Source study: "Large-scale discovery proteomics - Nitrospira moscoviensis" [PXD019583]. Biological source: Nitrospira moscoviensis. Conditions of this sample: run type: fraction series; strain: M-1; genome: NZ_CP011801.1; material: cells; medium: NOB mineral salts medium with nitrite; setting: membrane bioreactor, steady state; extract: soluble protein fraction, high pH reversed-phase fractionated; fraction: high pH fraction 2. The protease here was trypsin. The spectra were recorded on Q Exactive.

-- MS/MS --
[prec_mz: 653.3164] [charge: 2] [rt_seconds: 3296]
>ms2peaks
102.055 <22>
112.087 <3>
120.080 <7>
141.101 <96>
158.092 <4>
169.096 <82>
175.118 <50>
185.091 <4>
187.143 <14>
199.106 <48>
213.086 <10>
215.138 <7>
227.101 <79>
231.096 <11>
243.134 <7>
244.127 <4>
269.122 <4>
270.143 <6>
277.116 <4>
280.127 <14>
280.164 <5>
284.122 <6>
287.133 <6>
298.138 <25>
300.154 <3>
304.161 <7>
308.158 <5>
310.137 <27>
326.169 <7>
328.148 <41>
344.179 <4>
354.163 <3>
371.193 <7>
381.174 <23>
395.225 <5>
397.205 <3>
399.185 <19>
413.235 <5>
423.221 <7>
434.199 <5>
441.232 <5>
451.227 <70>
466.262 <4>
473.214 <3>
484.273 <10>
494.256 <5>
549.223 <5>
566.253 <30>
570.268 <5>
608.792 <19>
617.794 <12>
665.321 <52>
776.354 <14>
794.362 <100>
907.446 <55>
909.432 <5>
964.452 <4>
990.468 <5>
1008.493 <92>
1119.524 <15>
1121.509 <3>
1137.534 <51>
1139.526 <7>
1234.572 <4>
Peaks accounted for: y1 (175.118), y2 (304.161), y3 (451.227), y4 (566.253), y5 (665.321), y6 (794.362), y7 (907.446), y8 (1008.493), y9 (1137.534), y10^2 (617.794), b2 (169.096), b3 (298.138), b4 (399.185), y1-NH3 (158.092), y2-NH3 (287.133), y3-NH3 (434.199), y4-NH3 (549.223), y6-H2O (776.354), y9-H2O (1119.524), y10-H2O^2 (608.792), b3-H2O (280.127), b4-H2O (381.174), b5-H2O (494.256), a2 (141.101), a3 (270.143), a4 (371.193), TI-CO internal (187.143), PE-CO internal (199.106), ET-H2O internal (213.086), TI internal (215.138), PE internal (227.101), ET internal (231.096), IE internal (243.134), FE internal (277.116), PET-H2O internal (310.137), ETI-H2O internal (326.169), PET internal (328.148), ETI internal (344.179), PETI internal (441.232), imm. E (102.055), imm. R-NH3 (112.087), imm. F (120.080)
ID: APETIEVDFER
Certainty: very strong, 99%
Elemental formula: C57H88N14O21
Calculated monoisotopic mass: 1304.6248 Da
Explained intensity: 92%
Protein match: Plastocyanin-like domain-containing protein (NITMOv2_3660, A0A0K2GHG0)
Neutral mass: 1304.618 Da